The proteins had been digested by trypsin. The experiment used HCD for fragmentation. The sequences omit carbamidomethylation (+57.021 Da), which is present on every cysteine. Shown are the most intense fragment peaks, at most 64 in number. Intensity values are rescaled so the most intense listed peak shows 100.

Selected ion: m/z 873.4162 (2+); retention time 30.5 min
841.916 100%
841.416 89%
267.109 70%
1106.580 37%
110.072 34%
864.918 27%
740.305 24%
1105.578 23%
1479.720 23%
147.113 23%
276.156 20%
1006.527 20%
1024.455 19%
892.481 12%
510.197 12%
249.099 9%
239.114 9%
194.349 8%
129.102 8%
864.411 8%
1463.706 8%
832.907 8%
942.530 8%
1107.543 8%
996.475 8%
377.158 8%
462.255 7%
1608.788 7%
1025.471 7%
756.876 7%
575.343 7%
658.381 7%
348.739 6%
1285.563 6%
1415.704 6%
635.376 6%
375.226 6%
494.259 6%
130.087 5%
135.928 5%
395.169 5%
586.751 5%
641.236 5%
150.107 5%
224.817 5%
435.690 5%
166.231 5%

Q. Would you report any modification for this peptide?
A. The answer is yes: oxidation on M10.

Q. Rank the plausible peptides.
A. HEQDMVNGIM(+15.99)LSVEK (0.99)

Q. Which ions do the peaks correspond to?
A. immonium H (110.07), y1-H2O (129.10), y1-NH3 (130.09), y1 (147.11), a2 (239.11), b2-H2O (249.10), b2 (267.11), y2 (276.16), y3 (375.23), b3-H2O (377.16), b3 (395.17), y4 (462.26), b4 (510.20), y5 (575.34), b5 (641.24), y6-CH4SO (658.38), b6 (740.31), precursor-CH4SO++ (841.42), precursor-CH4SO++ isotope (841.92), precursor-H2O++ (864.41), y8 (892.48), y9-CH4SO (942.53), y9 (1006.53), b9 (1024.46), y13 (1479.72)

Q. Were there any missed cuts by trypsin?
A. Count: 0.

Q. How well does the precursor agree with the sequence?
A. Calculation gives m/z 873.4135, hence an error of +3.1 ppm.

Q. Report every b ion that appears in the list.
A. b2, b3, b4, b5, b6 and b9.

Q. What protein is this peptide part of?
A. Apolipoprotein B-100 (APOB, P04114), residues 746 to 760.